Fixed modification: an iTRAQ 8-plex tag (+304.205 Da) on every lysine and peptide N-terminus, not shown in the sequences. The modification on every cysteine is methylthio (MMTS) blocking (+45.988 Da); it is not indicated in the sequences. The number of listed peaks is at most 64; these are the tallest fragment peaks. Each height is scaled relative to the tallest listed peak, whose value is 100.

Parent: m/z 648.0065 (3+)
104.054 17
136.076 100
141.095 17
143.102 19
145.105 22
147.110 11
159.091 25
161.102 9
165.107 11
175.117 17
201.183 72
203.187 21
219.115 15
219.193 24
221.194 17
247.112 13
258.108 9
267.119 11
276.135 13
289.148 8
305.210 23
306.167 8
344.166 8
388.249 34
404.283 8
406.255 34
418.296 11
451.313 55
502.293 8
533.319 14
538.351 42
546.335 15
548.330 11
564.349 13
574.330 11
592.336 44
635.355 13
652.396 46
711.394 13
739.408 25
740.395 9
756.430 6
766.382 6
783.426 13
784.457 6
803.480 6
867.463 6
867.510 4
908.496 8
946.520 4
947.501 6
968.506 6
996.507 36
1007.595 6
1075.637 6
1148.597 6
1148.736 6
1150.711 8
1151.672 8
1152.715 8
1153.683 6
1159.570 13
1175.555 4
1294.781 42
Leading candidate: TWFQEYMNSK, probability 0.99
Mass error: +3.1 ppm | Intensity explained: 49% | Bond coverage: 9 of 9 | From protein: Nuclear pore complex protein Nup93 (NUP93, Q8N1F7) | Taxon: Homo sapiens | Precursor neutral mass: 1940.998 Da
Explained peaks:
104.054 → immonium M
136.076 → immonium Y
159.091 → immonium W
258.108 → internal QE
276.135 → internal FQ
305.210 → cleaved tag
406.255 → b1
451.313 → y1
538.351 → y2
564.349 → a2
574.330 → b2-H2O
592.336 → b2
635.355 → y3-NH3
652.396 → y3
739.408 → b3
783.426 → y4
867.463 → b4
968.506 → a5
996.507 → b5
1159.570 → b6

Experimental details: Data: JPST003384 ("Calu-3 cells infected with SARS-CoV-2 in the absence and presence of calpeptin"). The specimen is from Homo sapiens. Proteins were cut into peptides with trypsin. MS used: TripleTOF 5600.